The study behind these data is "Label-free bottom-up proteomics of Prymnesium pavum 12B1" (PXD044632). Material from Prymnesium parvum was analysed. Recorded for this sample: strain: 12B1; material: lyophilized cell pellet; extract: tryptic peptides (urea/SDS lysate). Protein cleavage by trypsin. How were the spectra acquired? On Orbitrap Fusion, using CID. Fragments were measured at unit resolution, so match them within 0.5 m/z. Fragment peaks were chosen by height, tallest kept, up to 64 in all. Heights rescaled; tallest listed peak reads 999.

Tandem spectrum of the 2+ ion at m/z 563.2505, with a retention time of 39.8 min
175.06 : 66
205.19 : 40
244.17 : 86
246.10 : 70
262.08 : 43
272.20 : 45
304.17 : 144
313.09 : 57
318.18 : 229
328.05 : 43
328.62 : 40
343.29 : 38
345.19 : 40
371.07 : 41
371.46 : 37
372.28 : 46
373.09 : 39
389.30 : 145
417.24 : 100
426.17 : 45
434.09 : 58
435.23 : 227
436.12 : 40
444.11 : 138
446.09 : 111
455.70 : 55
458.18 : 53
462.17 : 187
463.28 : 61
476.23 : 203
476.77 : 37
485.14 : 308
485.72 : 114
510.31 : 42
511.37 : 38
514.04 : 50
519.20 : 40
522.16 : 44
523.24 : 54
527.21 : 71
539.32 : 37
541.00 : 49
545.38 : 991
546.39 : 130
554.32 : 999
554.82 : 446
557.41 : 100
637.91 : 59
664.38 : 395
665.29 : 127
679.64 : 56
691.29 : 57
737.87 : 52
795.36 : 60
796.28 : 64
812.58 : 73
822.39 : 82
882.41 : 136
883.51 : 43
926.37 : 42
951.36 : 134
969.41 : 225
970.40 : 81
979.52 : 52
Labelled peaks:
- 175.06: y1
- 304.17: y2
- 435.23: y3
- 664.38: y5
- 795.36: y6
- 882.41: y7
- 969.41: y8
- 485.14: y8 2+
- 244.17: b3
- 462.17: b5
- 691.29: b7
- 822.39: b8
- 951.36: b9
- 417.24: y3-H2O
- 389.30: y6-H2O 2+
- 476.23: y8-H2O 2+
- 313.09: b4-H2O
- 554.32: precursor-H2O 2+
- 436.12: y3 isotope
- 463.28: b5 isotope
- 665.29: y5 isotope
- 883.51: y7 isotope
- 970.40: y8 isotope
Peptide candidates: {"GVSSMTQMER": "high, 99%"}
Modifications: none | Error: -8.0 ppm | Share of listed intensity explained: 51% | Cleavages seen: 7 of 9 | Measured neutral mass: 1124.486 Da